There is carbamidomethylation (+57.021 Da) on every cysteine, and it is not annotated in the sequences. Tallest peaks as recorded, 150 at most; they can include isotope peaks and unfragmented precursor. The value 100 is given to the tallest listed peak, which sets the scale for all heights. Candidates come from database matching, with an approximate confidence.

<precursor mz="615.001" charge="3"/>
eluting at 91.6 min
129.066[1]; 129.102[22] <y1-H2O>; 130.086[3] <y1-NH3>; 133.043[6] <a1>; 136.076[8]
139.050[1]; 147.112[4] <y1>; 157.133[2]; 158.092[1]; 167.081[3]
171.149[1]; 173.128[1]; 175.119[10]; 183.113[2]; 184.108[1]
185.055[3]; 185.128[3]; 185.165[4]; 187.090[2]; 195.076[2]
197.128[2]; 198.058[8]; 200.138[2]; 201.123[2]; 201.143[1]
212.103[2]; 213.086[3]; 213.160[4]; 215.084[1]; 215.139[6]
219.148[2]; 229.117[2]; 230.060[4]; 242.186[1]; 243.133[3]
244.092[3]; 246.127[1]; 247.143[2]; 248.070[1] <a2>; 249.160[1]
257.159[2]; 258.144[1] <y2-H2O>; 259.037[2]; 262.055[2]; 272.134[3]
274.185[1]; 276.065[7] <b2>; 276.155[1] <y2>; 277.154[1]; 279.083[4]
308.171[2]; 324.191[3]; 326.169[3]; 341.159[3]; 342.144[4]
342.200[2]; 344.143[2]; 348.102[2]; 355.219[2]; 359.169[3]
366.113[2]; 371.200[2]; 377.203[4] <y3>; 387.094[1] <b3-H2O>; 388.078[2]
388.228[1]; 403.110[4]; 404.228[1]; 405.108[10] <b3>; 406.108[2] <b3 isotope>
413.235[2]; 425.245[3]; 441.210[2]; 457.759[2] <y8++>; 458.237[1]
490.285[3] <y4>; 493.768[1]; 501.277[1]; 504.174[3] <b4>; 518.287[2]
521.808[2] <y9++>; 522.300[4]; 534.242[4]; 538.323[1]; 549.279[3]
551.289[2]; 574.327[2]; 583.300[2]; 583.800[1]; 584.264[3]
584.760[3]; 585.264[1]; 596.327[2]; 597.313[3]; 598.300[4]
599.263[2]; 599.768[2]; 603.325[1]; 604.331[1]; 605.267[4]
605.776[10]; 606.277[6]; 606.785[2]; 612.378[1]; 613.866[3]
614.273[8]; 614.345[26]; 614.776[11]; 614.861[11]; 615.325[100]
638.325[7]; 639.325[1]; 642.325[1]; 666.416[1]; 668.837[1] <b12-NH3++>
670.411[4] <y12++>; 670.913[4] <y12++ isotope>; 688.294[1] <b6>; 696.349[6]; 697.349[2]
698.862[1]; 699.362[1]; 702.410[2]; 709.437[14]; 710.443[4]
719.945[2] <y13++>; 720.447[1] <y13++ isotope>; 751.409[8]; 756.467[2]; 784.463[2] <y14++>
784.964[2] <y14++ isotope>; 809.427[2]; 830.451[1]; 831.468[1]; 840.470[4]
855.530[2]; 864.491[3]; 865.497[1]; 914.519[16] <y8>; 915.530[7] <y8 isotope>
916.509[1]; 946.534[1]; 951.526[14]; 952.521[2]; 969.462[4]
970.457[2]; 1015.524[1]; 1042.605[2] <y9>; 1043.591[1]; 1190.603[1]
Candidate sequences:
* CDEVIALKPDLVITEK (99%)
Explained intensity: 20%
Bond coverage: 10 of 15
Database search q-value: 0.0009
Measured neutral mass: 1841.981 Da
Termini: one end was not made by the enzyme

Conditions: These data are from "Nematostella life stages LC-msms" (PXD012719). Organism of origin: Nematostella vectensis. enzyme=trypsin. The measurements used Q Exactive as the mass spectrometer and HCD for fragmentation.